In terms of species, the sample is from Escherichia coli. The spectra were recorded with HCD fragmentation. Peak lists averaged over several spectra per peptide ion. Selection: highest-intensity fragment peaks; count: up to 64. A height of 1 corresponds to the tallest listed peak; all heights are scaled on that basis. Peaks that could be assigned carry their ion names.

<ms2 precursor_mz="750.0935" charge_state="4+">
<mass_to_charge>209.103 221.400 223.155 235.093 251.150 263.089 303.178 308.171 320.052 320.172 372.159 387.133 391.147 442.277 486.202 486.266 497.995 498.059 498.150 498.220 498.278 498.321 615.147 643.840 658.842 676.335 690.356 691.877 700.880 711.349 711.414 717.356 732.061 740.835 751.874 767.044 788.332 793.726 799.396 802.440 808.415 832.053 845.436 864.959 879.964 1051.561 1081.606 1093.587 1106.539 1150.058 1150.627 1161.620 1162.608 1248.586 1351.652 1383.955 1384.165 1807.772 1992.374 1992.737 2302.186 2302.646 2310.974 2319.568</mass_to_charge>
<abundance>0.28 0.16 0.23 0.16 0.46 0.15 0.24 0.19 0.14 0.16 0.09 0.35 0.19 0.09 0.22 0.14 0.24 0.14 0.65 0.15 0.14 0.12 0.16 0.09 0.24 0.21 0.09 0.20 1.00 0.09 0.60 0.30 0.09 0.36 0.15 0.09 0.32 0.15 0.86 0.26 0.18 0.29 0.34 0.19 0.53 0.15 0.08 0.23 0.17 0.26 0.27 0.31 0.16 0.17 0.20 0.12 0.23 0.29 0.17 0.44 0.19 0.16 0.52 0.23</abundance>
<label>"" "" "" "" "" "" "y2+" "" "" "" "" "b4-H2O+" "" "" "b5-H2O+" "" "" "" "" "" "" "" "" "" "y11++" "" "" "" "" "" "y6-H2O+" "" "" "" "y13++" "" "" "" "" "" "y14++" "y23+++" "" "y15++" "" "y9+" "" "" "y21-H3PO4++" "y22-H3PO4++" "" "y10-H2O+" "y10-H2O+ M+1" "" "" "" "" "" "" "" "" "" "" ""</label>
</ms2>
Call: GMESVPSGGGS[+79.9663]QDIIADHQGHQAIIEQR (confidence 0.70); or GMESVPS[+79.9663]GGGSQDIIADHQGHQAIIEQR (confidence 0.10); or GMES[+79.9663]VPSGGGSQDIIADHQGHQAIIEQR (confidence 0.10)
Positional isomers that this scan does not fully resolve.
Protein match: Protein TraG (traG, P33790)
Organism: Escherichia coli